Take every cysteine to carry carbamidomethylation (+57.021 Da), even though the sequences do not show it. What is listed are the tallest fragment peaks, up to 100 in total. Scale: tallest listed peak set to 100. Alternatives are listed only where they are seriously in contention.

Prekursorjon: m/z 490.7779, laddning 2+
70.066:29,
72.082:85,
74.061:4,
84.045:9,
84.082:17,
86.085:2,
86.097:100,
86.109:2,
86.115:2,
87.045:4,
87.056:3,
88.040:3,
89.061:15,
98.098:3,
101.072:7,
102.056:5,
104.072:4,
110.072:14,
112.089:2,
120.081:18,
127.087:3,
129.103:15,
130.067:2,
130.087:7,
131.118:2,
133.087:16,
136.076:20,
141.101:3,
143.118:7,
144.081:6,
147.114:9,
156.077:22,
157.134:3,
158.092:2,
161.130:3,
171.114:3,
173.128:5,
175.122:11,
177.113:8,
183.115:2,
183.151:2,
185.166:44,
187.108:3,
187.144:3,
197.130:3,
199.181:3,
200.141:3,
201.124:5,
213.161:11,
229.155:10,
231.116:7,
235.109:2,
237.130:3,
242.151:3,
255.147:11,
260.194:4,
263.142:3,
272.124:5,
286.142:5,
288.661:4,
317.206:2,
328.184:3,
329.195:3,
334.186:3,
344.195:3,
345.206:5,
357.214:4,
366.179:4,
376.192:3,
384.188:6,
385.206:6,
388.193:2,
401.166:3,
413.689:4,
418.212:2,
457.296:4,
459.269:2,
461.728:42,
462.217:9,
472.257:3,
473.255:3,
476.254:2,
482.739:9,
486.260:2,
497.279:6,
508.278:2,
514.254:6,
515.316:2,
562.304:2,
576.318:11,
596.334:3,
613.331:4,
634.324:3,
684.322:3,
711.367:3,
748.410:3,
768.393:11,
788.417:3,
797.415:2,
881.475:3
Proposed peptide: VLGDVIEVH
Certainty: highly likely, 95%
Also possible: nothing close
Mods: none
Elemental formula: C44H73N11O14
Theoretical neutral mass: 979.5338 Da
Precursor error: +7.5 ppm
Share of listed intensity explained: 46%
Source protein: Alpha-crystallin B chain (CRYAB, P02511)
Protein's organism: Homo sapiens
Measured neutral mass: 979.541 Da
Interpreted peaks: [(72.082, "immonium V"), (84.045, "immonium E-H2O"), (86.097, "immonium L/I"), (88.040, "immonium D"), (102.056, "immonium E"), (110.072, "immonium H"), (143.118, "internal LG-CO"), (156.077, "y1"), (171.114, "internal LG"), (185.166, "a2"), (213.161, "b2"), (255.147, "y2"), (272.124, "internal GDV"), (286.142, "internal LGD"), (357.214, "a4"), (366.179, "y3-H2O"), (384.188, "y3"), (385.206, "b4"), (497.279, "y4"), (596.334, "y5"), (711.367, "y6"), (768.393, "y7"), (881.475, "y8")]

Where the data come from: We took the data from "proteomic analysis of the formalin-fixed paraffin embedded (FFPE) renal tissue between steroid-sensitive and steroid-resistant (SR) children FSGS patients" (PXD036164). Species of origin: Homo sapiens. Experimental condition: material: kidney biopsy, formalin-fixed paraffin-embedded; clinical group: focal segmental glomerulosclerosis (children). Proteins were proteolysed with trypsin. Recorded with HCD fragmentation (instrument: Q Exactive HF).